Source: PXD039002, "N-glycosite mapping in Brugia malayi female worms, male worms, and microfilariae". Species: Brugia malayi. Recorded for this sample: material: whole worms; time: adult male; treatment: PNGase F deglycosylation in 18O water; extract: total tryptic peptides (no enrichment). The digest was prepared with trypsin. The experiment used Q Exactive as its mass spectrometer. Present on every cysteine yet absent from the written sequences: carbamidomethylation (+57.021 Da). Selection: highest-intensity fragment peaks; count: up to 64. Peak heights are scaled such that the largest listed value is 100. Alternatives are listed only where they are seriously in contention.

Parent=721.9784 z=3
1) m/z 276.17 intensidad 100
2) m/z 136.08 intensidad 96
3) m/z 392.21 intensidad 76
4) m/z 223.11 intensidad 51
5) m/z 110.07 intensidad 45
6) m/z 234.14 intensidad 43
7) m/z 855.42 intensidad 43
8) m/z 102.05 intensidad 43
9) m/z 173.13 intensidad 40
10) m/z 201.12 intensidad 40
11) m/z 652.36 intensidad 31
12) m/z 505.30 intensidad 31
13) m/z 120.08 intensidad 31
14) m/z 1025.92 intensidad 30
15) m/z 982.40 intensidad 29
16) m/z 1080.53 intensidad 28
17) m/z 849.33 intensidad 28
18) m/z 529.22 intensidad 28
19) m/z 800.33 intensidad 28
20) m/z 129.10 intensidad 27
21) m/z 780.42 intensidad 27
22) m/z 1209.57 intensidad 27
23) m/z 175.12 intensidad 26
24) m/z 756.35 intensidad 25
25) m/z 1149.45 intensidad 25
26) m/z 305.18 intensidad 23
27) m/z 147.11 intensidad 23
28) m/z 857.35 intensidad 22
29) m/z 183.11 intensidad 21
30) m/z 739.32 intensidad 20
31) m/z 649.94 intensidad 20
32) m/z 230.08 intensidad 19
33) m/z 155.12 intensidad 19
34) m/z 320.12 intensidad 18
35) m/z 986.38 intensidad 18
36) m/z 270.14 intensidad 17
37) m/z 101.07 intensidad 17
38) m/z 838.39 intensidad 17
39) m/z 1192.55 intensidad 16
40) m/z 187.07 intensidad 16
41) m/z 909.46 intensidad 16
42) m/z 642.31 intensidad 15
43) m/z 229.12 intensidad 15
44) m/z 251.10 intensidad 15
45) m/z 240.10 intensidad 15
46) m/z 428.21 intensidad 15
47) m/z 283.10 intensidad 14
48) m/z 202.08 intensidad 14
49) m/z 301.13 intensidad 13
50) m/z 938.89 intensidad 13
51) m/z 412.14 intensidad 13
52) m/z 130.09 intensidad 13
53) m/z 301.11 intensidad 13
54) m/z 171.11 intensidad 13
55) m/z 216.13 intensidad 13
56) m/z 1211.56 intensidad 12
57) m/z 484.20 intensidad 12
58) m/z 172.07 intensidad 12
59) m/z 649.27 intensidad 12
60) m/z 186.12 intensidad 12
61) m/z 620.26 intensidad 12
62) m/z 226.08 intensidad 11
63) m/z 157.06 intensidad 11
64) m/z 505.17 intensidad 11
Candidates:
  LSSYNSSYIYHNDNDDTR [0.99]
Theoretical neutral mass: 2162.9141 Da
Intensity explained: 38%
Bond coverage: 12 of 17
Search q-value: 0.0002
Source protein: BMA-PQN-22 (Bma-pqn-22, A0A4E9ETY6)
Position in protein: 144-161
Neutral mass: 2162.913 Da
Residues the ladder does not order: Y8-I9, N12-D13, N14-D16
Annotated peaks:
110.07: imm. H
136.08: imm. Y
173.13: a_2
175.12: y_1
183.11: b_2-H2O
201.12: b_2
270.14: b_3-H2O
276.17: y_2
620.26: y_5
739.32: b_7
800.33: y_13++
849.33: y_7
857.35: y_14++
938.89: y_15++
982.40: y_16++
986.38: y_8
1025.92: y_17++
1149.45: y_9
Further peaks fit a co-eluting peptide: LGEDNINVVEGNEQFISASK [z=3] - y_1 147.11, b_2 171.11, y_2 234.14, y_3 305.18, y_4 392.21, y_5 505.30, b_5 529.22, b_6 642.31, y_6 652.36, b_7 756.35, y_7 780.42, b_8 855.42, y_8 909.46, y_10 1080.53, y_11 1209.57